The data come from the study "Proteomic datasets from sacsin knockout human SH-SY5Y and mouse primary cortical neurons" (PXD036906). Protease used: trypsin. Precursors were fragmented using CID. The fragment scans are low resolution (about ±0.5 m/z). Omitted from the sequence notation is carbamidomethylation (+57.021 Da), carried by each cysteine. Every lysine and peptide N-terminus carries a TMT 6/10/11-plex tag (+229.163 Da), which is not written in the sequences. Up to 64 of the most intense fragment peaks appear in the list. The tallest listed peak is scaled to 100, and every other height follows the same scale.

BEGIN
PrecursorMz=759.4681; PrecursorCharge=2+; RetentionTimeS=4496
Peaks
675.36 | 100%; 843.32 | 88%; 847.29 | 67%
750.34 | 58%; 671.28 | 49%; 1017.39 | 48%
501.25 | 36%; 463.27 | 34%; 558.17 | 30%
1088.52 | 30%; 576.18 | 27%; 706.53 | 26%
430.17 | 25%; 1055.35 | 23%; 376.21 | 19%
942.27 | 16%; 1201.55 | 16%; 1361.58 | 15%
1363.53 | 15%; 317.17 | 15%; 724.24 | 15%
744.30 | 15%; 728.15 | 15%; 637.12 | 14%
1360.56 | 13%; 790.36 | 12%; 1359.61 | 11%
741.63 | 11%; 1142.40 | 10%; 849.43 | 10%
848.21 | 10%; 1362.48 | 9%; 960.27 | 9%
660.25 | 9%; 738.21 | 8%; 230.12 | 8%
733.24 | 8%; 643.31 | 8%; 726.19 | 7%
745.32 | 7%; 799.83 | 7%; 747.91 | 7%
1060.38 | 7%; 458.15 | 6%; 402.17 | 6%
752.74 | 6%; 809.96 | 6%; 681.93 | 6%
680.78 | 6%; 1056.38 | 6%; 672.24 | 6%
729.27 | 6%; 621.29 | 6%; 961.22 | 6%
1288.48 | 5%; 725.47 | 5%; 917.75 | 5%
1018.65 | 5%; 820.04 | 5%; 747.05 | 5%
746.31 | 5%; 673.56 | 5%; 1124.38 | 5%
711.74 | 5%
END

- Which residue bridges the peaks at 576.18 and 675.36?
  The observed gap, 99.18, agrees with the residue mass of valine (V), 99.07.

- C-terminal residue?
  K (lysine).

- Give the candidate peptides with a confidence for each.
  * SLAGIGDVLSK, 99%

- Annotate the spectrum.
  y4+ 675.36
b7+ 843.32
y6+ 847.29
precursor-H2O++ 750.34
b5+ 671.28
y8+ 1017.39
b3+ 501.25
y2+ 463.27
b4+ 558.17
y9+ 1088.52
y3+ 576.18
b2+ 430.17
b9+ 1055.35
y1+ 376.21
b8+ 942.27
y10+ 1201.55
b1+ 317.17
b6+ 728.15
y5+ 790.36
b10+ 1142.40
y6+ iso1 848.21
y7+ 960.27
a5+ 643.31
a2+ 402.17
b9+ iso1 1056.38
b5+ iso1 672.24
b6+ iso1 729.27
y7+ iso1 961.22
b10-H2O+ 1124.38

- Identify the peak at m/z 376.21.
  The peak at m/z 376.21 is y1+: the last residue (K), charge 1+.